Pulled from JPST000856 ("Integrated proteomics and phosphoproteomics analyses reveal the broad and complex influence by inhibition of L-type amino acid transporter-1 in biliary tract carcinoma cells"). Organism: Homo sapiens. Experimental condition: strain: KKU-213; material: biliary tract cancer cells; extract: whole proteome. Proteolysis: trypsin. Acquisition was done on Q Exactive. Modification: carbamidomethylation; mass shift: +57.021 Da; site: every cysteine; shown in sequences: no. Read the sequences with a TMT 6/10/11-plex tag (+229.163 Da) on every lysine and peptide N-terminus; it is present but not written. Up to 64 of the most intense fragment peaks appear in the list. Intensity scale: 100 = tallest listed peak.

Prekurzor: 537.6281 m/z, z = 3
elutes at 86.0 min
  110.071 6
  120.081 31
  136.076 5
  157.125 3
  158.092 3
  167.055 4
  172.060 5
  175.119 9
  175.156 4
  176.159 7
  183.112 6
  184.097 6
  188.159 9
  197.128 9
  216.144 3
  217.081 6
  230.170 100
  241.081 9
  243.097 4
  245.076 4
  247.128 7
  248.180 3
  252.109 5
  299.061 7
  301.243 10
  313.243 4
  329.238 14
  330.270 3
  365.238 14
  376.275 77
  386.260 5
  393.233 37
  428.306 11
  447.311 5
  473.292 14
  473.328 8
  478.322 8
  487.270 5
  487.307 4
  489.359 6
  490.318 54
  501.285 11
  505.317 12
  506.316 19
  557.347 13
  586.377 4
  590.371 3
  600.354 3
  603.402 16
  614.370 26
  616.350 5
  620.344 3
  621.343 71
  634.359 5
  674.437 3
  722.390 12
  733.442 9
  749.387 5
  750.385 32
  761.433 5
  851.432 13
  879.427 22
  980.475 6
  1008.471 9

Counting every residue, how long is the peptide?
10 residues.

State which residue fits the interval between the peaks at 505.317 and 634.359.
The observed gap, 129.042, agrees with the residue mass of glutamate (E), 129.043.

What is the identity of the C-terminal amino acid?
That is lysine (K).

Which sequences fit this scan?
VVEGFTDEEK
Confidence: 99%

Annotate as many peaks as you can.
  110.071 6 [unassigned]
  120.081 31 [imm(F)]
  136.076 5 [unassigned]
  157.125 3 [unassigned]
  158.092 3 [unassigned]
  167.055 4 [unassigned]
  172.060 5 [unassigned]
  175.119 9 [unassigned]
  175.156 4 [unassigned]
  176.159 7 [unassigned]
  183.112 6 [unassigned]
  184.097 6 [unassigned]
  188.159 9 [unassigned]
  197.128 9 [unassigned]
  216.144 3 [unassigned]
  217.081 6 [unassigned]
  230.170 100 [cleaved tag]
  241.081 9 [unassigned]
  243.097 4 [unassigned]
  245.076 4 [unassigned]
  247.128 7 [unassigned]
  248.180 3 [unassigned]
  252.109 5 [unassigned]
  299.061 7 [unassigned]
  301.243 10 [a1]
  313.243 4 [unassigned]
  329.238 14 [b1]
  330.270 3 [unassigned]
  365.238 14 [unassigned]
  376.275 77 [y1]
  386.260 5 [unassigned]
  393.233 37 [unassigned]
  428.306 11 [b2]
  447.311 5 [unassigned]
  473.292 14 [unassigned]
  473.328 8 [unassigned]
  478.322 8 [unassigned]
  487.270 5 [unassigned]
  487.307 4 [y2-H2O]
  489.359 6 [unassigned]
  490.318 54 [unassigned]
  501.285 11 [unassigned]
  505.317 12 [y2]
  506.316 19 [unassigned]
  557.347 13 [b3]
  586.377 4 [a4]
  590.371 3 [unassigned]
  600.354 3 [unassigned]
  603.402 16 [unassigned]
  614.370 26 [b4]
  616.350 5 [y3-H2O]
  620.344 3 [unassigned]
  621.343 71 [unassigned]
  634.359 5 [y3]
  674.437 3 [unassigned]
  722.390 12 [unassigned]
  733.442 9 [a5]
  749.387 5 [y4]
  750.385 32 [unassigned]
  761.433 5 [b5]
  851.432 13 [unassigned]
  879.427 22 [unassigned]
  980.475 6 [y6-NH3]
  1008.471 9 [unassigned]